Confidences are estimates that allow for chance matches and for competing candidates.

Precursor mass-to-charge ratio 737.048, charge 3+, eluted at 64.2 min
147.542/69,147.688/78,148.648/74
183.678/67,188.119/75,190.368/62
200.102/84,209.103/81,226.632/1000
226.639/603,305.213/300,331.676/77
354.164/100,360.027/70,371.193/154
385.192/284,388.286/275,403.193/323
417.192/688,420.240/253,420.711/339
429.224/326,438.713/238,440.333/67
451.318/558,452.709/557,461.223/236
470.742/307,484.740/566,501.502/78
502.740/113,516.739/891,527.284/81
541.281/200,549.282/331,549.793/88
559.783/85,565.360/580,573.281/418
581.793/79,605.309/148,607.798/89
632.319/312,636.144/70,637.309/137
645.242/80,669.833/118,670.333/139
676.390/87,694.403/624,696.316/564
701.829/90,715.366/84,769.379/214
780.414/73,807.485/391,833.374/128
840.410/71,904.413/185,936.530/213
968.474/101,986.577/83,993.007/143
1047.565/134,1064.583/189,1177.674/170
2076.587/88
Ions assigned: 451.32 is y1 +K[TMTpro], 565.36 is y2 +N, 694.40 is y3 +E, 807.49 is y4 +L, 936.53 is y5 +E, 1064.58 is y6 +Q, 1177.67 is y7 +L, 420.24 is b1 +[TMTpro]-D, 549.28 is b2 +E, 696.32 is b3 +M[Oxidation], 833.37 is b4 +H, 417.19 is b4^2+, 904.41 is b5 +A, 452.71 is b5^2+, 516.74 is b6^2+ +Q, 573.28 is b7^2+ +L, 637.31 is b8^2+ +Q, 701.83 is b9^2+ +E, 676.39 is y3-18, 1047.57 is y6-17, 632.32 is b3-64, 769.38 is b4-64, 840.41 is b5-64, 968.47 is b6-64, 200.10 is int(AQ), 209.10 is int(HA), 371.19 is int(LQE), 305.21 is cleaved tag
Suggested sequence: [TMTpro]-DEM[Oxidation]HAQLQELENK[TMTpro] 99%
Monoisotopic mass: 2208.1342 Da; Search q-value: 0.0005; Precursor neutral mass: 2208.122 Da; Stretches of unproven order: none

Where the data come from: The analysed material came from Mus musculus. The sample: material: tibialis anterior muscle; fraction: 54. Proteins were subjected to digestion with trypsin. Measured on Orbitrap Exploris 480 (HCD).